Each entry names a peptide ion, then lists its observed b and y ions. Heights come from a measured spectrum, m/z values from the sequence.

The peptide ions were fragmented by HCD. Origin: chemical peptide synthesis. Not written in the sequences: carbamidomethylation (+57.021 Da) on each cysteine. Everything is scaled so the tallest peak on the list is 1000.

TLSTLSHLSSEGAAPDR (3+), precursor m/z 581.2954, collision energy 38
175.12:486 (y1), 194.10:36 (y3^2), 215.14:375 (b2), 229.62:10 (y4^2), 290.15:29 (y2),
302.17:79 (b3), 387.20:330 (y3), 458.24:201 (y4), 529.27:92 (y5), 570.28:162 (y11^2),
586.29:489 (y6), 607.31:10 (b12^2), 613.79:56 (y12^2), 670.33:44 (y13^2), 715.34:116 (y7),
720.86:11 (y14^2), 764.37:71 (y15^2), 802.37:285 (y8), 889.40:1000 (y9), 1002.49:576 (y10),
1139.54:137 (y11), 1226.58:139 (y12)

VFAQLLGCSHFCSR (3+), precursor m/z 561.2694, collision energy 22
175.12:4 (y1), 247.14:201 (b2), 318.18:48 (b3), 397.17:4 (y6^2), 446.24:26 (b4),
477.19:16 (y7^2), 505.70:191 (y8^2), 559.32:29 (b5), 562.24:245 (y9^2), 569.25:6 (y4),
618.78:233 (y10^2), 672.41:21 (b6), 682.81:190 (y11^2), 706.31:4 (y5), 718.33:1000 (y12^2),
791.87:188 (y13^2), 793.34:6 (y6), 953.37:3 (y7), 1010.39:30 (y8)

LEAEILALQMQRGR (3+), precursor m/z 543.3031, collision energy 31
175.12:15 (y1), 232.14:7 (y2), 243.13:178 (b2), 314.17:50 (b3), 388.20:4 (y6^2),
443.21:22 (b4), 444.75:16 (y7^2), 480.26:86 (y8^2), 536.81:161 (y9^2), 556.30:7 (b5),
593.35:172 (y10^2), 647.34:6 (y5), 657.87:174 (y11^2), 669.38:4 (b6), 693.39:1000 (y12^2),
727.40:4 (b13^2), 740.42:4 (b7), 757.91:311 (y13^2), 959.52:5 (y8)

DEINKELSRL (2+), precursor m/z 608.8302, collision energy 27
132.10:18 (y1), 245.08:956 (b2), 288.20:67 (y2), 358.16:278 (b3), 373.23:78 (y6^2),
375.24:246 (y3), 430.25:567 (y7^2), 472.20:87 (b4), 486.80:819 (y8^2), 488.32:427 (y4),
543.28:361 (b9^2), 551.32:644 (y9^2), 617.36:1000 (y5), 729.34:124 (b6), 745.46:502 (y6),
859.50:872 (y7), 929.46:12 (b8), 972.58:179 (y8)

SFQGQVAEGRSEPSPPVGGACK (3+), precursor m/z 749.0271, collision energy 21
147.11:9 (y1), 235.11:234 (b2), 363.17:199 (b3), 393.20:378 (y8^2), 420.19:50 (b4),
485.24:376 (y10^2), 492.22:24 (y5), 530.76:33 (b10^2), 548.25:115 (b5), 574.28:18 (b11^2),
638.80:237 (b12^2), 647.31:175 (b6), 671.33:619 (y13^2), 687.33:28 (b13^2), 688.34:55 (y7),
699.84:235 (y14^2), 718.35:44 (b7), 730.84:104 (b14^2), 764.36:215 (y15^2), 779.37:19 (b15^2),
785.40:169 (y8), 799.88:773 (y16^2), 847.39:33 (b8), 849.42:452 (y17^2), 872.43:33 (y9),
913.45:150 (y18^2), 934.45:21 (b19^2), 941.96:1000 (y19^2), 969.48:321 (y10), 969.97:20 (b20^2),
1005.99:428 (y20^2), 1185.56:18 (y12), 1276.59:147 (b12), 1460.68:45 (b14)

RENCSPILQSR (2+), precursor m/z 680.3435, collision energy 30
175.12:696 (y1), 286.15:136 (b2), 647.26:354 (b5), 713.43:291 (y6), 800.46:163 (y7),
857.39:1000 (b7), 970.48:782 (b8), 1074.54:313 (y9), 1098.54:417 (b9), 1185.57:271 (b10),
1203.58:589 (y10)

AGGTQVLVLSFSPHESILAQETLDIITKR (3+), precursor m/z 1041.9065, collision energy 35
129.07:102 (b2), 175.12:976 (y1), 287.14:339 (b4), 404.26:340 (y3), 415.19:198 (b5),
514.26:485 (b6), 627.35:390 (b7), 630.43:576 (y5), 934.02:389 (y16^2), 959.59:255 (y8),
982.54:1000 (y17^2), 1088.63:198 (y9), 1143.11:417 (y20^2), 1199.65:642 (y21^2), 1216.69:441 (y10),
1249.19:532 (y22^2), 1287.73:885 (y11), 1305.73:605 (y23^2), 1400.81:691 (y12), 1600.93:511 (y14),
1729.97:261 (y15)

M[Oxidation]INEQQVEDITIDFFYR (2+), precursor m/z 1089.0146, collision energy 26
175.12:146 (y1), 261.13:219 (b2), 338.18:320 (y2), 375.17:188 (b3), 485.25:388 (y3),
504.21:305 (b4), 632.32:327 (y4), 747.35:1000 (y5), 760.33:332 (b6), 837.41:36 (y13^2),
859.40:391 (b7), 860.43:409 (y6), 958.95:109 (y15^2), 961.48:947 (y7), 988.44:120 (b8),
1074.56:265 (y8), 1103.47:152 (b9), 1189.59:365 (y9), 1216.55:239 (b10), 1317.60:86 (b11),
1318.63:727 (y10), 1417.70:332 (y11), 1430.68:54 (b12), 1545.76:223 (y12), 1673.82:69 (y13)

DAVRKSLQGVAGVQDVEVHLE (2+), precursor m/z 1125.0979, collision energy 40
148.06:66 (y1), 187.07:140 (b2), 261.14:181 (y2), 286.14:99 (b3), 398.20:1000 (y3),
442.24:175 (b4), 497.27:104 (y4), 527.80:53 (b10^2), 563.32:60 (b11^2), 570.34:80 (b5),
591.83:140 (b12^2), 641.37:83 (b13^2), 657.37:67 (b6), 705.40:103 (b14^2), 725.38:63 (y6),
762.91:416 (b15^2), 770.45:113 (b7), 876.97:82 (b17^2), 898.51:152 (b8), 955.53:132 (b9),
1054.60:205 (b10), 1124.56:137 (y10), 1182.66:119 (b12), 1281.73:128 (b13), 1409.79:80 (b14),
1524.81:139 (b15)

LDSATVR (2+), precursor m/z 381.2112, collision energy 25
175.12:73 (y1), 229.12:297 (b2), 274.19:31 (y2), 316.15:20 (b3), 375.24:156 (y3),
446.27:96 (y4), 533.30:1000 (y5), 648.33:663 (y6)

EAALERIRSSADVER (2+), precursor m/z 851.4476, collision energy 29
175.12:1000 (y1), 403.23:925 (y3), 594.83:308 (y10^2), 650.34:208 (b12^2), 670.35:307 (b6),
763.36:104 (y7), 764.39:629 (b14^2), 786.93:314 (y14^2), 1299.67:365 (b12), 1527.78:539 (b14)

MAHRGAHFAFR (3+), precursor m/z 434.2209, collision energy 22
175.12:67 (y1), 203.08:61 (b2), 270.65:22 (y4^2), 312.66:69 (b6^2), 322.19:50 (y2),
339.18:174 (y5^2), 340.14:20 (b3), 381.18:534 (b7^2), 393.22:249 (y3), 403.21:38 (y7^2),
454.72:117 (b8^2), 481.26:122 (y8^2), 490.24:90 (b9^2), 496.24:29 (b4), 540.29:510 (y4),
549.79:788 (y9^2), 563.77:24 (b10^2), 585.31:1000 (y10^2), 624.30:110 (b6), 677.35:61 (y5),
761.36:55 (b7)